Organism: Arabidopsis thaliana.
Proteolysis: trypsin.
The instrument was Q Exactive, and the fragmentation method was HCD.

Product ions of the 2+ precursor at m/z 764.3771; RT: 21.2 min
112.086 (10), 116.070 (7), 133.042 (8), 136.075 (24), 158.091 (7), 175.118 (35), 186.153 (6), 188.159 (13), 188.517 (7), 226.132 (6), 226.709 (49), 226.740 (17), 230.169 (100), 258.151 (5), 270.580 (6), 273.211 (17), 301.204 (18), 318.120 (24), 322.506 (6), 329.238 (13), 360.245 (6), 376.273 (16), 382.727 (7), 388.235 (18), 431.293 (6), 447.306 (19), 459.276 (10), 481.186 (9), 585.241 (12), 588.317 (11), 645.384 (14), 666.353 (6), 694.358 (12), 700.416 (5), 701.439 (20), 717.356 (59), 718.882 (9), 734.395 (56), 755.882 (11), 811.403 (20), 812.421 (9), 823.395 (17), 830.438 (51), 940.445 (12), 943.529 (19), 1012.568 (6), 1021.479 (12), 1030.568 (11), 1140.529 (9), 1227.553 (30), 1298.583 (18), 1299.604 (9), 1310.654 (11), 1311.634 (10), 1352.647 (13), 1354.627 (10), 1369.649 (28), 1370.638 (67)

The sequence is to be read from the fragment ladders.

Precursor: m/z 764.3771; charge: 2+; neutral mass: 1526.740 Da.

Series: y; read from: C-terminus; start: water plus a proton (19.018):
y1 175.118: +156.100 = R
y ion 585.241: +410.123 = a gap (residues unknown)
y ion 811.403: +226.162 = perhaps L/I + L/I
y ion 940.445: +129.042 = E
y ion 1140.529: +200.084 = a gap consistent with A + E
y ion 1227.553: +87.024 = S
Last y ion to MH+: 300.19 = A with the terminal +229.16

The b ladder begins at 1.007 (a proton) and is read from the N-terminus:
b1 301.204: +300.197 = A with the terminal +229.16
b2 388.235: +87.031 = S
b3 459.276: +71.041 = A
b4 588.317: +129.041 = E
b5 717.356: +129.039 = E
b6 830.438: +113.082 = L/I
b7 943.529: +113.091 = L/I
b8 1030.568: +87.039 = S
MH+ - H2O - last b ion: 479.17 = a gap (residues unknown)

From b 1030.568, y 175.118 and the neutral mass: 323.07 = a gap (residues unknown)

So far the sequence reads [TMT6plex]-ASAEELLS<gap 323.07>R, with masses in place of the unread parts. Any L could be I.

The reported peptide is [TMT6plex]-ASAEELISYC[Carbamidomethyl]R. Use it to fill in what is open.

323.07 = YC[Carbamidomethyl] (calculated 323.094)
Peptide mass: 1526.760 Da (calculated).

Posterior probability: 0.90
Identified fragments: 175.118 -> y_1, 585.241 -> y_4, 811.403 -> y_6, 940.445 -> y_7, 1140.529 -> y_9, 1227.553 -> y_10, 301.204 -> b_1, 388.235 -> b_2, 459.276 -> b_3, 588.317 -> b_4, 717.356 -> b_5, 830.438 -> b_6, 943.529 -> b_7, 1030.568 -> b_8, 158.091 -> y_1-NH3, 318.120 -> y_2-NH3, 481.186 -> y_3-NH3, 812.421 -> b_6-H2O, 273.211 -> a_1, 360.245 -> a_2, 755.882 -> parent-NH3²⁺, 112.086 -> R-NH3 immonium, 133.042 -> C(cam) immonium, 136.075 -> Y immonium, 230.169 -> cleaved tag